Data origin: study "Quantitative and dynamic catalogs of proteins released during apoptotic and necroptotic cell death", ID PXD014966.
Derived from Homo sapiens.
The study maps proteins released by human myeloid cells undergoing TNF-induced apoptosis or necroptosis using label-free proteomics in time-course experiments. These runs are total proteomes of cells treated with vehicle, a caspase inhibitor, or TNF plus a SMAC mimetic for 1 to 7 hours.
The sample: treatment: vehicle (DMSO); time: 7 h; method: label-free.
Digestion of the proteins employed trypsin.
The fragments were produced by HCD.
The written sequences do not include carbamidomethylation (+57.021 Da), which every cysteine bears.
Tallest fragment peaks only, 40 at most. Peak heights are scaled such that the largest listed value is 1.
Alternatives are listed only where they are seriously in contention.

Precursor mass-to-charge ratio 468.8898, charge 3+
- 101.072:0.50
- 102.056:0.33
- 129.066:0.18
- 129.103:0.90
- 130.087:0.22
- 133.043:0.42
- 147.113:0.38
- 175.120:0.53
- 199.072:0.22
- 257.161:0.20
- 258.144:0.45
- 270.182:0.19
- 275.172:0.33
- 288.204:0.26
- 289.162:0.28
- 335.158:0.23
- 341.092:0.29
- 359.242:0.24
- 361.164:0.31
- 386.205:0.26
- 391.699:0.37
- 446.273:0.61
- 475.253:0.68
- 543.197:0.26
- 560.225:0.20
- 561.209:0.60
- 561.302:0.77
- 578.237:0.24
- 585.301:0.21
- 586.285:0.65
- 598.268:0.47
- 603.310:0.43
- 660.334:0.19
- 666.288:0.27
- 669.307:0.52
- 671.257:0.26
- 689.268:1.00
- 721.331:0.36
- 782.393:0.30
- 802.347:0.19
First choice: ERCDQLQAEQK - 0.99
Mods: only the fixed ones | Molecular formula: C55H93N19O22S | Theoretical neutral mass: 1403.6463 Da | Backbone bonds with an ion: 6 of 10 | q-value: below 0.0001 | Protein: Tax1-binding protein 1 (TAX1BP1, Q86VP1) | Protein's organism: Homo sapiens | Residues the ladder does not order: E1-D4, A8-E9
Fragment matches:
* 147.113 = y1
* 275.172 = y2
* 475.253 = y4
* 603.310 = y5
* 561.209 = b4
* 689.268 = b5
* 802.347 = b6
* 129.103 = y1-18
* 130.087 = y1-17
* 257.161 = y2-18
* 258.144 = y2-17
* 386.205 = y3-18
* 585.301 = y5-18
* 586.285 = y5-17
* 543.197 = b4-18
* 671.257 = b5-18
* 102.056 = a1
* 560.225 = internal-RCDQ
* 101.072 = imm Q
* 133.043 = imm C(cam)
Apparently also in the isolation window: ESCDSALR, charge 2, m/z 469.21; its peaks: y1 175.120, y2 288.204, y3 359.242, y4 446.273, y5 561.302, y6 721.331